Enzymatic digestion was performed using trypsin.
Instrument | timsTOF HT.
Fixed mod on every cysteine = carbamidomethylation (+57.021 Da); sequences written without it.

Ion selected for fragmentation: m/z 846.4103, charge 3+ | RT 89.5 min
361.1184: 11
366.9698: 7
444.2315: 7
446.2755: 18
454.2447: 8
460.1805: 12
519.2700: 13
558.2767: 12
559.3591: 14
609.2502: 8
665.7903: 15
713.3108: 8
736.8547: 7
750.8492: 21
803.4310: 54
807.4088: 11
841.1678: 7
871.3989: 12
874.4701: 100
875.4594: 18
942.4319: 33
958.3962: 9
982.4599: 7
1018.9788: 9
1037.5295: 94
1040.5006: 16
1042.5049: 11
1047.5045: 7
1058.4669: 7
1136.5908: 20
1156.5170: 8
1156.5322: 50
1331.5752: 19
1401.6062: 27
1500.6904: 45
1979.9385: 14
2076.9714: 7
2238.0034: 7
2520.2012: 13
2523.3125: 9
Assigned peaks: 446.28 is y3 +WLK | 559.36 is y4 +I | 803.43 is y6 +N[+0.9840]E | 874.47 is y7 +A | 1037.53 is y8 +Y | 519.27 is y8^2 | 1136.59 is y9 +V | 1979.94 is y17 | 1018.98 is y18^2 +G | 1047.50 is y19^2 +G | 444.23 is b4 | 558.28 is b6 +GG | 871.40 is b9 +PTD | 942.43 is b10 +A | 1156.53 is b12 +VD | 1401.61 is b14 +MN | 1500.69 is b15 +V | 2076.97 is y19-NH3 | 361.12 is int DMN
Candidates, best first:
1. GILCGGPTDAVDMNVYAN[+0.9840]EIWLK	fairly high, 95%
PTMs: deamidation on N18; Calculated mass: 2536.1978 Da; Precursor mass error: +4.4 ppm; Explained intensity: 71%; Bond coverage: 12 of 22; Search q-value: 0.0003; From protein: Uncharacterized protein (A0A6M4B9K2); Observed mass: 2536.209 Da; Stretches of unproven order: G1-C4, P7-D9, V11-D12, M13-N14, N18-E19, W21-K23